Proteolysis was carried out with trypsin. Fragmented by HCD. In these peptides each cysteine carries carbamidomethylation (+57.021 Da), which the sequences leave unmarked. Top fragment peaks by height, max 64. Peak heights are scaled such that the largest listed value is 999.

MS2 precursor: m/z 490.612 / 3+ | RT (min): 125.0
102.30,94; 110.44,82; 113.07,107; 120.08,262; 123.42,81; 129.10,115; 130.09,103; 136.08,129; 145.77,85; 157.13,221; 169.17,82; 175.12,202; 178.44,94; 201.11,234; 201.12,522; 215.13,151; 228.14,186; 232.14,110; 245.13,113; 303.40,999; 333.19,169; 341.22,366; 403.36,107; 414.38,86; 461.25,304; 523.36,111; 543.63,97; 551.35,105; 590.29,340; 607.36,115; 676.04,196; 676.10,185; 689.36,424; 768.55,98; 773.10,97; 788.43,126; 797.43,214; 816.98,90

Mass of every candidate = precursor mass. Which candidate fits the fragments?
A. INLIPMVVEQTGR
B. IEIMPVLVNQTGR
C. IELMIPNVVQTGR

Answer: A, INLIPMVVEQTGR. The b and y ion matches total 9 for A, 4 for B and 4 for C.

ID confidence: 99%
Ions assigned: y1 (175.12), y2 (232.14), y3 (333.19), y4 (461.25), y5 (590.29), y6 (689.36), y7 (788.43), b2 (228.14), b3 (341.22)